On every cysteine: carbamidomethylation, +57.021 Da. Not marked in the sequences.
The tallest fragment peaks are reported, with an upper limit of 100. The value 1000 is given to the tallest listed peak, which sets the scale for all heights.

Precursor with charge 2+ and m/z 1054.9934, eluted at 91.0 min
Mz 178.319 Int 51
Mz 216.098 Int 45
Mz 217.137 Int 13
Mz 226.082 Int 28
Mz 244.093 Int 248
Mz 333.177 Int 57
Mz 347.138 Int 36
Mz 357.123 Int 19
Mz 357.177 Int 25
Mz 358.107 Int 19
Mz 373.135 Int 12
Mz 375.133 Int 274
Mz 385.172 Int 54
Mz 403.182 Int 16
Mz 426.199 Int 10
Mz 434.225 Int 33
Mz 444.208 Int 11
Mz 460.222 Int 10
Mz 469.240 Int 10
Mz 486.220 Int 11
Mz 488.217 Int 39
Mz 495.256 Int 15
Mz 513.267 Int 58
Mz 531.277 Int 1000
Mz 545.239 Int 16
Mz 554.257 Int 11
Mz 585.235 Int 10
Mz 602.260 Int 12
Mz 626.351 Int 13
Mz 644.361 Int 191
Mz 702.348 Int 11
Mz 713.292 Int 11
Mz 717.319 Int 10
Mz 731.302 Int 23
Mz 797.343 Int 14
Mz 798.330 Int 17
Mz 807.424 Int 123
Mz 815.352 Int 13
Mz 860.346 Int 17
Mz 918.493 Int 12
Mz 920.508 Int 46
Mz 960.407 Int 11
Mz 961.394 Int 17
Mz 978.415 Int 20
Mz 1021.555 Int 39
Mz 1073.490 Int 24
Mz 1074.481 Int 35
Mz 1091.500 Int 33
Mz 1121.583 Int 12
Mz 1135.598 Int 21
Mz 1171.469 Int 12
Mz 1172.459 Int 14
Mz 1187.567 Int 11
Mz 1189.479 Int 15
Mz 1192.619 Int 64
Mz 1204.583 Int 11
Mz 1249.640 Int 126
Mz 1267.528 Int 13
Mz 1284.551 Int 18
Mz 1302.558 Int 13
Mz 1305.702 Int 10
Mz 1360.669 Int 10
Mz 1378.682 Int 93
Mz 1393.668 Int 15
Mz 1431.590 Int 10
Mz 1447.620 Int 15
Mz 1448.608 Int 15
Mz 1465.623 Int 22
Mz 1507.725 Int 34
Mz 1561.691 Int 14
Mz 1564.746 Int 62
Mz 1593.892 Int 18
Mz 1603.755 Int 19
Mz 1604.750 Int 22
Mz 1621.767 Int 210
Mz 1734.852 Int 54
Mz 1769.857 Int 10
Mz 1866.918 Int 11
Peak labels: 333.177 y3+ +GEK, 434.225 y4+ +T, 531.277 y5+ +P, 644.361 y6+ +I, 807.424 y7+ +Y, 920.508 y8+ +L, 1021.555 y9+ +T, 1135.598 y10+ +N, 1192.619 y11+ +G, 1249.640 y12+ +G, 1378.682 y13+ +E, 1507.725 y14+ +E, 1564.746 y15+ +G, 1621.767 y16+ +G, 1734.852 y17+ +L, 244.093 b2+ +NE, 375.133 b3+ +M, 488.217 b4+ +L, 545.239 b5+ +G, 602.260 b6+ +G, 731.302 b7+ +E, 860.346 b8+ +E, 1189.479 b12+, 1302.558 b13+ +L, 1465.623 b14+ +Y, 513.267 y5-H2O+, 626.351 y6-H2O+, 1360.669 y13-H2O+, 1603.755 y16-H2O+, 1604.750 y16-NH3+, 226.082 b2-H2O+, 357.123 b3-H2O+, 358.107 b3-NH3+, 585.235 b6-NH3+, 713.292 b7-H2O+, 1171.469 b12-H2O+, 1172.459 b12-NH3+, 1284.551 b13-H2O+, 1447.620 b14-H2O+, 1448.608 b14-NH3+, 1561.691 b15-NH3+, 216.098 a2+, 347.138 a3+, 460.222 a4+, 357.177 LGGE internal, 373.135 GGEE internal, 385.172 PTGE internal
Putative peptide: NEMLGGEEGGNTLYIPTGEK (0.50) or NEMLGGEEGGNTIYIPTGEK (0.50)
The sequence fits with Ile and with Leu.
Neutral mass: 2107.972 Da

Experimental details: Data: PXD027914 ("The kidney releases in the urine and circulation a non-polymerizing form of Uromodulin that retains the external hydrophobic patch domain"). Experimental condition: organism: Homo sapiens; method: Orbitrap Fusion Lumos, trypsin digest, EThcD. Digestion protease: trypsin. Fragmentation = HCD.